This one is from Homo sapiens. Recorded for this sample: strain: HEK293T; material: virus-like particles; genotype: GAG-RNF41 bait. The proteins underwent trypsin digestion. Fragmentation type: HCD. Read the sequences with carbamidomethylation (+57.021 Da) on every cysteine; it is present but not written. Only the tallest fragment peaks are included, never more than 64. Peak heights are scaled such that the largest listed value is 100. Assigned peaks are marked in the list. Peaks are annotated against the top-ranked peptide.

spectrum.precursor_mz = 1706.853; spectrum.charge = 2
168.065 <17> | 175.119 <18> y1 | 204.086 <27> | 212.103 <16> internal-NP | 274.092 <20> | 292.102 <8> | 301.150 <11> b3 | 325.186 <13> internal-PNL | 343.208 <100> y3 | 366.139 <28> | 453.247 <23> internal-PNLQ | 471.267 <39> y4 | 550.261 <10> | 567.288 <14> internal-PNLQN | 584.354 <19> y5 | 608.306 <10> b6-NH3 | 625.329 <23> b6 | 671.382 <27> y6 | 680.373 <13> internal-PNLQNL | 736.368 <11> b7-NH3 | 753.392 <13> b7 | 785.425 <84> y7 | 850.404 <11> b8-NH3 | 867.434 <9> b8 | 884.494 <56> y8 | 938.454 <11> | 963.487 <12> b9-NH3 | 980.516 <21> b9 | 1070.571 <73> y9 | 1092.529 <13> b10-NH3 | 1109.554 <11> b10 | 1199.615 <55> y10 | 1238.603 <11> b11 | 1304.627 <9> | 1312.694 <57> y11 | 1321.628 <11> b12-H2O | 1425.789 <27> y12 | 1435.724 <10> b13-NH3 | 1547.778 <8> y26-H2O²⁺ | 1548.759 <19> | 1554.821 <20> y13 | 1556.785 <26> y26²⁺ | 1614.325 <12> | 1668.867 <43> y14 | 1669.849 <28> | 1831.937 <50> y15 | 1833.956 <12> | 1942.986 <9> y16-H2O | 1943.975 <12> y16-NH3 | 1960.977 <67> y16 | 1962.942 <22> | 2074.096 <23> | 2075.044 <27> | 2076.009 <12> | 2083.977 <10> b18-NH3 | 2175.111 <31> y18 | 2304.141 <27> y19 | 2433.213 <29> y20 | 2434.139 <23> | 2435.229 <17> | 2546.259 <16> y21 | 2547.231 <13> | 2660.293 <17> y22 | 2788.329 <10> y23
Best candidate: SVNPNLQNLEETIEYNEILEWVNSLQPAR
Certainty: 99%
Molecular formula: C150H234N40O51; Calculated monoisotopic mass: 3411.6947 Da; Protein's organism: Homo sapiens; Precursor neutral mass: 3411.691 Da; Order not shown by the fragments: S1-N3, P4-L6, T12-I13, P27-A28